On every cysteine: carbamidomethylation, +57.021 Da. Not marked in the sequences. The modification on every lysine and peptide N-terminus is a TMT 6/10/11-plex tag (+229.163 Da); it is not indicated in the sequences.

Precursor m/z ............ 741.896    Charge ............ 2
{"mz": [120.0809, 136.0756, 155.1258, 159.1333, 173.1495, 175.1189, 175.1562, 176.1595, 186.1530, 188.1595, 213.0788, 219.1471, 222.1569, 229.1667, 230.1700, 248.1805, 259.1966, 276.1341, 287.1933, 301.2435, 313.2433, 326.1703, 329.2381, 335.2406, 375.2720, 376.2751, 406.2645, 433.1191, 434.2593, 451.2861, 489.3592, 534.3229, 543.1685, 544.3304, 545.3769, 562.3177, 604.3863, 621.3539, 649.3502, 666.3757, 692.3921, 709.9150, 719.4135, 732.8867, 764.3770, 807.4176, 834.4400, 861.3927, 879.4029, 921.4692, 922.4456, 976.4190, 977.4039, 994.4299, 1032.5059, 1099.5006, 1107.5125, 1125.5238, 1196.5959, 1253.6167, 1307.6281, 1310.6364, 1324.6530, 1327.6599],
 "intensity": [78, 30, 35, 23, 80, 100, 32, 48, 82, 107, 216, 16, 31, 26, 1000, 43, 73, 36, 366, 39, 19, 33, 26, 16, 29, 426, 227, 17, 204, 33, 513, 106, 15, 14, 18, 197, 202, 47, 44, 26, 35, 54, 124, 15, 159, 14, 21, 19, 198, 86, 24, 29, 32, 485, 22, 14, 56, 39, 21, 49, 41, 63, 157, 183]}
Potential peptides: no peptide assigned
Precursor neutral mass: 1481.777 Da

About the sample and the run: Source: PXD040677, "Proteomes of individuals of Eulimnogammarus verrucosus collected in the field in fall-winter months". Sample details: organism: Eulimnogammarus verrucosus; material: whole body; setting: lake littoral, field collected. enzyme=trypsin. Source instrument: Q Exactive HF. The software merged each recognised isotope cluster into one peak at charge 1.